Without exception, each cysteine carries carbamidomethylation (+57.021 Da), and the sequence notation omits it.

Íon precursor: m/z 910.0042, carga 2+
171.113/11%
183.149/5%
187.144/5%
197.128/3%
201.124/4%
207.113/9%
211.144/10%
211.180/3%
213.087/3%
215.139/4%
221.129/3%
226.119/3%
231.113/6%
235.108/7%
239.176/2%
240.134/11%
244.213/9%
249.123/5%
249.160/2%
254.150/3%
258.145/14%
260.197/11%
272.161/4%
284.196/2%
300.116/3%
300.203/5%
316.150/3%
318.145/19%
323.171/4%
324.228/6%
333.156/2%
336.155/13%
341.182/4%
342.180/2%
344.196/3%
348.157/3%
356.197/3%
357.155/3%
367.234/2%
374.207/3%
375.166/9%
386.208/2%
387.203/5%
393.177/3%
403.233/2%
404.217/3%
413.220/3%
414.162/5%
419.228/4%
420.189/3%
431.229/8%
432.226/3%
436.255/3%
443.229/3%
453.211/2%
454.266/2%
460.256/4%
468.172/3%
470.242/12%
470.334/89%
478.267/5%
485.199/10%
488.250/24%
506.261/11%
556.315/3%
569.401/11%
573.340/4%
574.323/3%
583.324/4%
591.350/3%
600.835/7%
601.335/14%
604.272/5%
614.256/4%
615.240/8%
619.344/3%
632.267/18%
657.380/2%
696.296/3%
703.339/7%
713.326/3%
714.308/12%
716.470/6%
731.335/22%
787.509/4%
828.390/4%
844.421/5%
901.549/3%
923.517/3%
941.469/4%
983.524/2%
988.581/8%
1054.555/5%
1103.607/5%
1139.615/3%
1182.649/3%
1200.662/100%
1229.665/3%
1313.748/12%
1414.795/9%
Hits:
1. GISFTLPDSNAFVPLLK (high)
Modifications: none; Calculated mass: 1817.9927 Da; Precursor mass error: +0.6 ppm; Cleavages seen: 13 of 16; Source protein: Dolichyl-diphosphooligosaccharide--protein glycosyltransferase 48 kDa subunit (EHI_183010, C4LV77); Position in protein: 149-165; Protein's organism: Entamoeba histolytica; Order not fixed by the main ion series: G1-I2, P14-L15, L16-K17
Fragment ions: b2 171.113 | int LP-CO 183.149 | int TL-CO 187.144 | int VP 197.128 | int IS 201.124 | int SF-CO 207.113 | int LP 211.144 | int PD 213.087 | int TL 215.139 | int FT-CO 221.129 | int FT-H2O 231.113 | int SF 235.108 | b3-H2O 240.134 | int FT 249.123 | b3 258.145 | y2 260.197 | int PDS 300.116 | int SFT-H2O 318.145 | int PLL 324.228 | int NAF 333.156 | int SFT 336.155 | int FVP 344.196 | b4-H2O 387.203 | int PDSN 414.162 | int SNAF 420.189 | int NAFV 432.226 | y4 470.334 | a5 478.267 | int PDSNA 485.199 | b5-H2O 488.250 | b5 506.261 | y5 569.401 | a6 591.350 | y11(2+) 600.835 | b6-H2O 601.335 | b6 619.344 | int PDSNAF 632.267 | y12(2+) 657.380 | y6 716.470 | y7 787.509 | y8 901.549 | y9 988.581 | y10 1103.607 | y11-H2O 1182.649 | y11 1200.662 | y12 1313.748 | y13 1414.795

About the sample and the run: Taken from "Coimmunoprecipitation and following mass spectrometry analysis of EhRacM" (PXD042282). This one is from Entamoeba histolytica HM-1:IMSS. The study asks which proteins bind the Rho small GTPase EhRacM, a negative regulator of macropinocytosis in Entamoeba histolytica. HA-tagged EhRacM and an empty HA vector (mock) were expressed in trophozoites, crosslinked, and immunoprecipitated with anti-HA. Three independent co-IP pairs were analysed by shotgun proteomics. Experimental condition: strain: HM-1:IMSS; material: trophozoites; genotype: empty vector (pEhEx-HA mock); treatment: DSP crosslinking; medium: BIS medium; extract: anti-HA co-immunoprecipitation eluate. Protease for the digest: trypsin. Run on Orbitrap Fusion Lumos.